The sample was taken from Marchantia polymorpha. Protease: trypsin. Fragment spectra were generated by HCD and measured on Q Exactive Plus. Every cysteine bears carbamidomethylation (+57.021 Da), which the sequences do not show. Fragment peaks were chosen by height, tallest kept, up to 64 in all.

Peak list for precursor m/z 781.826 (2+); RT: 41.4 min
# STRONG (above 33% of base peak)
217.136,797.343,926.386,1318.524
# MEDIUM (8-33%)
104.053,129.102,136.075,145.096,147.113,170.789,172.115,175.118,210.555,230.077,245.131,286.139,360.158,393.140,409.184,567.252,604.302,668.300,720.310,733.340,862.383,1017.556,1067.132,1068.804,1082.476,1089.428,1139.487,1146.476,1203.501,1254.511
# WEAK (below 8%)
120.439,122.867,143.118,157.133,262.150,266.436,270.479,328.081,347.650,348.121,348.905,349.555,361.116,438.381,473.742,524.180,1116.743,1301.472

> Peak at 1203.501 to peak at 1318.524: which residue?
The peaks are 115.023 apart, matching aspartate (D) with residue mass 115.027.

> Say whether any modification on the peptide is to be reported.
Yes, the peptide bears oxidation on M12.

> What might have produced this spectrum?
MLDGGYEETGTM(+15.99)SR, probability 99%

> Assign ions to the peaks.
ion	m/z
imm M	104.053
imm Y	136.075
y1	175.118
a2	217.136
int DGG	230.077
b2	245.131
y2	262.150
int LDG	286.139
b3	360.158
int DGGY	393.140
y3	409.184
y5	567.252
y6-CH4SO	604.302
y6	668.300
y7	797.343
y8-CH4SO	862.383
y8	926.386
y10-CH4SO	1082.476
y11-CH4SO	1139.487
y10	1146.476
y11	1203.501
y12	1318.524

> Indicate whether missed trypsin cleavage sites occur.
No site was missed.

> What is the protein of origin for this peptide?
AAA+ ATPase domain-containing protein (AXG93_4003s1070, A0A176WBU5), residues 1257 to 1270; the same sequence is also encoded elsewhere (other genes: 1).

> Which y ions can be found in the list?
y1, y2, y3, y5, y6, y7, y8, y10, y11 and y12.